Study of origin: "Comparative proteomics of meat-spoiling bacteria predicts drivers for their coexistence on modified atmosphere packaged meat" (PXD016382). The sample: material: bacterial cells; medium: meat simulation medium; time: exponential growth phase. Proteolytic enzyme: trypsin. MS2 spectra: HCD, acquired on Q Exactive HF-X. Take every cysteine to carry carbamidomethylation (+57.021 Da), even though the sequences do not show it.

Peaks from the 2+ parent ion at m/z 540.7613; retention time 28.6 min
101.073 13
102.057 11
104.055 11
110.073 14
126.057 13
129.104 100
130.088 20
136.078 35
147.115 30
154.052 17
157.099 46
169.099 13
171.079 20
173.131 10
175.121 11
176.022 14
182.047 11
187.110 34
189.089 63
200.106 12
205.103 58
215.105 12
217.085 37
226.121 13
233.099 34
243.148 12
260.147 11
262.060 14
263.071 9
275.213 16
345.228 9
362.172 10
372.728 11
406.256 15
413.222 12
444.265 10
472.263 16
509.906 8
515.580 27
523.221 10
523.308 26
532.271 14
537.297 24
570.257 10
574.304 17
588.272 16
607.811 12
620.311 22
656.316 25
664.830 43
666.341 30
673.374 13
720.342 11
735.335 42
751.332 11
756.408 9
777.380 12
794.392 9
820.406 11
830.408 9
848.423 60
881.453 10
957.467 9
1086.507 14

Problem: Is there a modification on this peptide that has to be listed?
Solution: The answer is no.

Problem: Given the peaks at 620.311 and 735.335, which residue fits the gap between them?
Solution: Spacing 115.024 -> aspartate (D), residue mass 115.027.

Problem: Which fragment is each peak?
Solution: 175.12 y1+; 620.31 y5+; 735.34 y6+; 848.42 y7+; 233.10 b2+; 830.41 y7-H2O+; 205.10 a2+; 101.07 imm(Q); 102.06 imm(E); 104.06 imm(M)

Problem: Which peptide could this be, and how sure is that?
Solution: TMIDSQTER 0.95
Probable co-eluting peptide: DM(+15.99)M(+15.99)VNDGIR [z=2] - 345.23 y3+; 574.30 y5+; 673.37 y6+; 820.41 y7+